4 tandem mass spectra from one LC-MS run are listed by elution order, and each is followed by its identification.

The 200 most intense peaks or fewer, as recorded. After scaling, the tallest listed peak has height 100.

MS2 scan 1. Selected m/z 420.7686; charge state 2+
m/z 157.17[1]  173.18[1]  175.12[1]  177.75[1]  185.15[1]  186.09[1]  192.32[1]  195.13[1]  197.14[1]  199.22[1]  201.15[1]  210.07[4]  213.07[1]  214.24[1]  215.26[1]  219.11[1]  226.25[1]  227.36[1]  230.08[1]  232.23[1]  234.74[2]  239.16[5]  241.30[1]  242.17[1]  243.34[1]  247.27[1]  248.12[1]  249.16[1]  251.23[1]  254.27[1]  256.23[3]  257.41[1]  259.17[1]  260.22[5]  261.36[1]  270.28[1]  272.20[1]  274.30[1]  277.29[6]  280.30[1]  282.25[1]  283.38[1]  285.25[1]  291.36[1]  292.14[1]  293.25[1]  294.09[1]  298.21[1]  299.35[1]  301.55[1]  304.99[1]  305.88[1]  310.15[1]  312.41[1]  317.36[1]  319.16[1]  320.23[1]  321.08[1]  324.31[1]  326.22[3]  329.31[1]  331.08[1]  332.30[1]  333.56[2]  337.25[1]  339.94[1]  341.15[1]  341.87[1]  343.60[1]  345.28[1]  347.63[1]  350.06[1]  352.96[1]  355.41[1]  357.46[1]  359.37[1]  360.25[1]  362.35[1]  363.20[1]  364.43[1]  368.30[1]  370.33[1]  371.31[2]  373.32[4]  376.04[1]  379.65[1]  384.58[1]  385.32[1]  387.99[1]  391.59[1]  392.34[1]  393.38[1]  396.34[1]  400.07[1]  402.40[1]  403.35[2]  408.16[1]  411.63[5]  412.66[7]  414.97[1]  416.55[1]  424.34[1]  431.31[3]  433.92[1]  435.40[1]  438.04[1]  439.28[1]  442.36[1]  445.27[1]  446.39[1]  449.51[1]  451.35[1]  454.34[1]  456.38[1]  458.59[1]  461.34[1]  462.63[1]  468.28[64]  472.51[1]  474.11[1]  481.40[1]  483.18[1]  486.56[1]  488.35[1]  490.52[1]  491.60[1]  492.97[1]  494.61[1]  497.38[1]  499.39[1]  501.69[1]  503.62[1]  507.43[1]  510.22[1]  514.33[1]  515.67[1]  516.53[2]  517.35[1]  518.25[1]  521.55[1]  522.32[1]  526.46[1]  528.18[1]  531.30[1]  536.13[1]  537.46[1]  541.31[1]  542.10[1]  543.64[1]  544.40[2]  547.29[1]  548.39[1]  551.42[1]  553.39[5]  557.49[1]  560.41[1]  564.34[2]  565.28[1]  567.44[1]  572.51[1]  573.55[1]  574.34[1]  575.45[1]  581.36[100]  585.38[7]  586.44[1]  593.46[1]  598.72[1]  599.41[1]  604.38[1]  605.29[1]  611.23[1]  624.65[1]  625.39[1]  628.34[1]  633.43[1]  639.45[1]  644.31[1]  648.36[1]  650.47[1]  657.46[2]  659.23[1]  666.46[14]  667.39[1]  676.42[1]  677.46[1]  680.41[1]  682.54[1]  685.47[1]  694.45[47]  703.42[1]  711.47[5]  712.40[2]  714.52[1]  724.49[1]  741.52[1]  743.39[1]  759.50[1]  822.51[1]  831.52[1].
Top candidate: VRPDIIK (0.99)
Formula: C38H69N11O10
Mass error: -0.3 ppm
Explained intensity: 62%
Residues whose order the peaks leave open: P3-D4
Fragment matches: b2-NH3+ (239.16) | b2+ (256.23) | y2+ (260.22) | y6++ (371.31) | y3+ (373.32) | b4+ (468.28) | a5+ (553.39) | b5+ (581.36) | y5+ (585.38) | y5+ iso1 (586.44) | a6+ (666.46) | b6+ (694.45)

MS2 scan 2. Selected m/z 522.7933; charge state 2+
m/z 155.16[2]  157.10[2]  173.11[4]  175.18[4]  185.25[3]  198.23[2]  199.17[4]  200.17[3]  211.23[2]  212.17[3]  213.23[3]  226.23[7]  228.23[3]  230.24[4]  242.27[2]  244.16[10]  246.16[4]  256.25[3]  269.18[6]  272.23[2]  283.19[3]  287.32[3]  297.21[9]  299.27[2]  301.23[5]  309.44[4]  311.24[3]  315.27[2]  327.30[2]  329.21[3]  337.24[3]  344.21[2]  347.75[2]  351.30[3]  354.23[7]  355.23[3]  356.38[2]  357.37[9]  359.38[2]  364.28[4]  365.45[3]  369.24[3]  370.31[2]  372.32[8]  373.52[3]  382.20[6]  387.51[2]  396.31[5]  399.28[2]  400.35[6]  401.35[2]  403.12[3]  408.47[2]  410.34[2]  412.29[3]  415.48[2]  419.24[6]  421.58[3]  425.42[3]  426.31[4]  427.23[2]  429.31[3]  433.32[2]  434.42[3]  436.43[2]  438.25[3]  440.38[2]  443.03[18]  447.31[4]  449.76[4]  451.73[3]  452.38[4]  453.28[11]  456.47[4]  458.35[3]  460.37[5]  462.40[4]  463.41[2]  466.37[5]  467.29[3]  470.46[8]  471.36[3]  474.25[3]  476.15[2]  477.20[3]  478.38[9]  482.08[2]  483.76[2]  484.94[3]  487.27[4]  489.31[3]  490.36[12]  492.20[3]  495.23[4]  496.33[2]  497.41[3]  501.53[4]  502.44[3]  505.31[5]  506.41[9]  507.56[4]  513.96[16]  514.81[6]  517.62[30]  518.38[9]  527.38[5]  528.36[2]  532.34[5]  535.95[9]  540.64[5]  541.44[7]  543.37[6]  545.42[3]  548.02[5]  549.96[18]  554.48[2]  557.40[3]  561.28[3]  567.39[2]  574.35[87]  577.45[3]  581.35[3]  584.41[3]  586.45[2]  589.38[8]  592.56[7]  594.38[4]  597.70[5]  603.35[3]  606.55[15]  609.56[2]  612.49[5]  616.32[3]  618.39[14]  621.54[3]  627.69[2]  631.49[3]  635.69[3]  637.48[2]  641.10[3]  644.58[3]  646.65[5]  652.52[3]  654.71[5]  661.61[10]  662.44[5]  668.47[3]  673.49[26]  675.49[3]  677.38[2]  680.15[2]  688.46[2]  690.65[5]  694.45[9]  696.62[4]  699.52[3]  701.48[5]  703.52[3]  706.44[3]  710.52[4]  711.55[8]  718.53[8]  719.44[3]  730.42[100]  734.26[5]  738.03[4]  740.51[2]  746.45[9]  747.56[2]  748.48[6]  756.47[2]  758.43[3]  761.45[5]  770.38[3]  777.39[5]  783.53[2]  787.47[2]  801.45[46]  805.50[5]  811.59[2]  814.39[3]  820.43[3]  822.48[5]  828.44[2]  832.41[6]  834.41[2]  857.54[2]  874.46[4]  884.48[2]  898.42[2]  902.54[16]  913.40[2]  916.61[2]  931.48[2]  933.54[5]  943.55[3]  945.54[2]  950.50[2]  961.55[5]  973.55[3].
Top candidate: AATAGVGGSVVR (0.99)
Formula: C43H77N15O15
Mass error: -0.3 ppm
Explained intensity: 32%
Residues whose order the peaks leave open: S9-V11
Fragment matches: y1-H2O+ (157.10) | y1+ (175.18) | b3+ (244.16) | b4-H2O+ (297.21) | b4+ (315.27) | b5-H2O+ (354.23) | b6-H2O+ (453.28) | y4+ (460.37) | y11-H2O++ (478.38) | parent-H2O++ (513.96) | y6+ (574.35) | y7+ (673.49) | y8+ (730.42) | y9+ (801.45) | y10+ (902.54) | y11+ (973.55)

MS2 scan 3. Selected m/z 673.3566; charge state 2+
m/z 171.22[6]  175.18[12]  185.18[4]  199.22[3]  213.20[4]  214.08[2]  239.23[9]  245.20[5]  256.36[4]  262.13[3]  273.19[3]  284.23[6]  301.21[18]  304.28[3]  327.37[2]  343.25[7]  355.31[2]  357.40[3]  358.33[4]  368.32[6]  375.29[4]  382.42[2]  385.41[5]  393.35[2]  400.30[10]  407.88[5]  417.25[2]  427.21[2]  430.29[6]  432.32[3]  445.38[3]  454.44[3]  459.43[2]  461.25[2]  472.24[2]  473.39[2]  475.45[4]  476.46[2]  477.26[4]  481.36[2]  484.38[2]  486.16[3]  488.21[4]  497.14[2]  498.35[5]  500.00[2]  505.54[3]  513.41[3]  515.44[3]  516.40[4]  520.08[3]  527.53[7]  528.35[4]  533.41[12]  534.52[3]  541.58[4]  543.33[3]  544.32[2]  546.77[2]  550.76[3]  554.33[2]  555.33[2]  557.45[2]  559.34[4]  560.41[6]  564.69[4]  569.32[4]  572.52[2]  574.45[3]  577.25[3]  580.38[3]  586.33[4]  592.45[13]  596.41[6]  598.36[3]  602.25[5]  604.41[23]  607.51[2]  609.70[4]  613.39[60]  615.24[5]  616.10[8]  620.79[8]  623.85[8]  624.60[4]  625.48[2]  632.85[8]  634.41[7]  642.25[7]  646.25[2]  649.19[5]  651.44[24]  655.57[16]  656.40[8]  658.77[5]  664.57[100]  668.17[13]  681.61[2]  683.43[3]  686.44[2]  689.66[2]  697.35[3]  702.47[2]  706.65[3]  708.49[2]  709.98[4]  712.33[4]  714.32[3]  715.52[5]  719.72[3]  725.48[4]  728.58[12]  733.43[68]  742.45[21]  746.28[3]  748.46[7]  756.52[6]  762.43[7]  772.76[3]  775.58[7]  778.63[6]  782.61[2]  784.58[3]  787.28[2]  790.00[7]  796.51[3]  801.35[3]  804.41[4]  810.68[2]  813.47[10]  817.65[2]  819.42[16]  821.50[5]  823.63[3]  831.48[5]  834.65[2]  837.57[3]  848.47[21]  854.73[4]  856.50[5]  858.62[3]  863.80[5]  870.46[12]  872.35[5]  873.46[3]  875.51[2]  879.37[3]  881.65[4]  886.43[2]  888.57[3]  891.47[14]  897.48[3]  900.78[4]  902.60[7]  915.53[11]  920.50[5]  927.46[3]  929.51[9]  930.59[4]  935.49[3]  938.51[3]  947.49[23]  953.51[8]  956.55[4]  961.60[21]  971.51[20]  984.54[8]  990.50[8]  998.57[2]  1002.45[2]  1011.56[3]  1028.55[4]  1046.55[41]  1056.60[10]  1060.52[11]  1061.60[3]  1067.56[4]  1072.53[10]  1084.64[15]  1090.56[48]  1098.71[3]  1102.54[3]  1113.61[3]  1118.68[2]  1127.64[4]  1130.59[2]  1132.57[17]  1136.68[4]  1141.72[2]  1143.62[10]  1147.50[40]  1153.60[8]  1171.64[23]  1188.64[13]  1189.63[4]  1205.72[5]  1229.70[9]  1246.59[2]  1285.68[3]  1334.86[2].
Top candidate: VRELDEAGTLSR (0.99)
Formula: C55H96N18O21
Mass error: -0.8 ppm
Explained intensity: 40%
Residues whose order the peaks leave open: none
Fragment matches: y1+ (175.18) | b2-NH3+ (239.23) | y2-NH3+ (245.20) | y2+ (262.13) | b3-NH3+ (368.32) | y3+ (375.29) | b4+ (498.35) | y5+ (533.41) | y5+ iso1 (534.52) | b5-NH3+ (596.41) | y6+ (604.41) | b5+ (613.39) | y11++ (623.85) | parent-H2O++ (664.57) | y7+ (733.43) | b6+ (742.45) | b7+ (813.47) | y8-NH3+ (831.48) | y8+ (848.47) | b8+ (870.46) | b9-H2O+ (953.51) | y9+ (961.60) | b9+ (971.51) | a10+ (1056.60) | b10-NH3+ (1067.56) | y10-H2O+ (1072.53) | b10+ (1084.64) | y10+ (1090.56) | a11+ (1143.62) | b11-H2O+ (1153.60) | b11+ (1171.64) | y11-NH3+ (1229.70)

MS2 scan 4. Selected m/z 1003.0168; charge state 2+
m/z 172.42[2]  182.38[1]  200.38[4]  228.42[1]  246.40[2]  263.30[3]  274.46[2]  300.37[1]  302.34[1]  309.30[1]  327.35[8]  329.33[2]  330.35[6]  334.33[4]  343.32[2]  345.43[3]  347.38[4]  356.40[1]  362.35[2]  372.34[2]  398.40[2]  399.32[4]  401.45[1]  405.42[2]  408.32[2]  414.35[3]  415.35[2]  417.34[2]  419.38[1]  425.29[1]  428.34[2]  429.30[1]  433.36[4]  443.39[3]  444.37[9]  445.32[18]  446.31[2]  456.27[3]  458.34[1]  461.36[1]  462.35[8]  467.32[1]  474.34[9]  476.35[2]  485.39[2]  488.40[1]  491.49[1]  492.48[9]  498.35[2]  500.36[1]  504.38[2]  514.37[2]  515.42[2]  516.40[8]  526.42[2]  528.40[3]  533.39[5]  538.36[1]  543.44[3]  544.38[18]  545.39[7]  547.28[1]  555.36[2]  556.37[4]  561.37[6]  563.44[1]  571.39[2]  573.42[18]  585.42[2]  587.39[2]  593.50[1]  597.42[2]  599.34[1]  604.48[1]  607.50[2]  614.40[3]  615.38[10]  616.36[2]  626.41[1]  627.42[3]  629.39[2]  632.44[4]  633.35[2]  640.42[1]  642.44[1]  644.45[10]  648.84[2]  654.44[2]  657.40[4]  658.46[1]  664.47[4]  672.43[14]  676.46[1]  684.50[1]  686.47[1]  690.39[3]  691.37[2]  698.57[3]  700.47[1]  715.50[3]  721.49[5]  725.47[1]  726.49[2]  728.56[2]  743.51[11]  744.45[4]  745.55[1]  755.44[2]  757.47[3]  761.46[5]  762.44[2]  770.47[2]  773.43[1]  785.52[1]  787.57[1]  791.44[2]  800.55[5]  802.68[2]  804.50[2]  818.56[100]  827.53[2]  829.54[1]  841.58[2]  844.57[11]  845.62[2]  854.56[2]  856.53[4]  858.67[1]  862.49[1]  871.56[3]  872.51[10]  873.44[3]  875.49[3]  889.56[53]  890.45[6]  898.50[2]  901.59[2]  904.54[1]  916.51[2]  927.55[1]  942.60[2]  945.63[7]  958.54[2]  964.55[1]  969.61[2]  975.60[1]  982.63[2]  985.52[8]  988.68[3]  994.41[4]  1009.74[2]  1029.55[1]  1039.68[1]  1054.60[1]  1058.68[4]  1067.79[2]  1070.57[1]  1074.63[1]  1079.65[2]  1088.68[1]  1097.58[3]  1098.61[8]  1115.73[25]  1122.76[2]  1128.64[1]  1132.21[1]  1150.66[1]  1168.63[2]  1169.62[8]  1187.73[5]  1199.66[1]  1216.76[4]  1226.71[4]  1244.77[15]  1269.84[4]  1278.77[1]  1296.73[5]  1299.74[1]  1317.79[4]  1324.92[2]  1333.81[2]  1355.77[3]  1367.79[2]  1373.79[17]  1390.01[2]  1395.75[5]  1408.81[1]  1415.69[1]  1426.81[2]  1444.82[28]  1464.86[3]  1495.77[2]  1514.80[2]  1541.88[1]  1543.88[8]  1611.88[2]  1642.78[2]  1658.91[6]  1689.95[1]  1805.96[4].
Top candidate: QAFDVAEELLAPGGDFVVK (0.99)
Formula: C92H141N21O29
Mass error: -0.7 ppm
Explained intensity: 56%
Residues whose order the peaks leave open: Q1-A2, V18-K19
Fragment matches: y2+ (246.40) | y3-H2O+ (327.35) | b3-H2O+ (329.33) | b3-NH3+ (330.35) | y3+ (345.43) | b3+ (347.38) | b4-H2O+ (444.37) | b4-NH3+ or y9++ (445.32) | b4+ (462.35) | y4-H2O+ (474.34) | y4+ (492.48) | a5+ (533.39) | b5-H2O+ (543.44) | b5-NH3+ (544.38) | b5-NH3+ iso1 (545.39) | b5+ (561.37) | y5+ (607.50) | b6-H2O+ (614.40) | b6-NH3+ (615.38) | b6-NH3+ iso1 (616.36) | b6+ (632.44) | b6+ iso1 (633.35) | y6+ (664.47) | y7+ (721.49) | b7-H2O+ (743.51) | b7+ (761.46) | b7+ iso1 (762.44) | y8-H2O+ (800.55) | y8+ (818.56) | y9-H2O+ (871.56) | b8-H2O+ or y9-NH3+ (872.51) | y9+ (889.56) | b8+ (890.45) | b10-H2O+ (1098.61) | y11+ (1115.73) | b11-H2O+ (1169.62) | b11+ (1187.73) | y12-H2O+ (1226.71) | y12+ (1244.77) | y13-H2O+ (1355.77) | y13+ (1373.79) | y14+ (1444.82) | y15+ (1543.88) | y16+ (1658.91) | y17+ (1805.96)

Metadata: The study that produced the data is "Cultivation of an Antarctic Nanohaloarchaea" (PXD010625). Cell pellet bead-beaten in RIPA buffer; proteins separated on 3-8% Tris-acetate gel, silver-stained, sliced by size range, reduced, alkylated, trypsin-digested in gel; nanoLC-MS/MS on Orbitrap Fusion Lumos. Proteolytic enzyme: trypsin. The peptides were measured on Orbitrap Fusion Lumos. Low-resolution MS/MS; allow 0.5 m/z on fragment masses.